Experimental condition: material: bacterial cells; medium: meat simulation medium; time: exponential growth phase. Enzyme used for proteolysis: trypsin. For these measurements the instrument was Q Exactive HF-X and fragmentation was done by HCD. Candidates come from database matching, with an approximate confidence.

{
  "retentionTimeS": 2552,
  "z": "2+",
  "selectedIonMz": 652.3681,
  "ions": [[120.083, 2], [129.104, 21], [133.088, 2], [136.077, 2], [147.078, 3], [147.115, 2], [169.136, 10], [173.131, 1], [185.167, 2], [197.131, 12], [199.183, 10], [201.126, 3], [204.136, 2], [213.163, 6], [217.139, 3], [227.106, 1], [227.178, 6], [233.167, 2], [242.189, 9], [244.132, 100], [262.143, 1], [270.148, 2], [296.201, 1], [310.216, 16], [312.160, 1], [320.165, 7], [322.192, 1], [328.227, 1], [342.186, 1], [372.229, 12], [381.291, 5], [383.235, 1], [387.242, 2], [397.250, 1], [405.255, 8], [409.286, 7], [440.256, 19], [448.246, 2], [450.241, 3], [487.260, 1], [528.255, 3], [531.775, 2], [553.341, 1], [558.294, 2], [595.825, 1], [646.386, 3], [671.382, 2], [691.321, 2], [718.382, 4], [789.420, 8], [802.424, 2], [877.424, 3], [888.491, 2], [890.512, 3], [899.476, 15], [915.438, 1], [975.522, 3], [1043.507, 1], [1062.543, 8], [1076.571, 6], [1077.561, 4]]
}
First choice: IKYPMLADPAGK - near certain, 99%
Modified residues: none
Formula: C60H98N14O16S
Monoisotopic mass: 1302.7006 Da
Neutral mass: 1302.722 Da
Peak assignments: y1-H2O = 129.104, imm. Y = 136.077, y1 = 147.115, y2 = 204.136, b2 = 242.189, y4 = 372.229, b3-H2O = 387.242, b3 = 405.255, y9^2+ = 450.241, y5 = 487.260, y10^2+ = 531.775, y6 = 558.294, y11^2+ = 595.825, y7 = 671.382, y8 = 802.424, y9 = 899.476, y10 = 1062.543
Further peaks fit a co-eluting peptide: LLTSVAGNVSVDK/2 at m/z 651.88, with b2 = 227.178, y2 = 262.143, b3 = 328.227, y4 = 448.246, y7 = 718.382, y8 = 789.420, y9 = 888.491, y10 = 975.522, y11 = 1076.571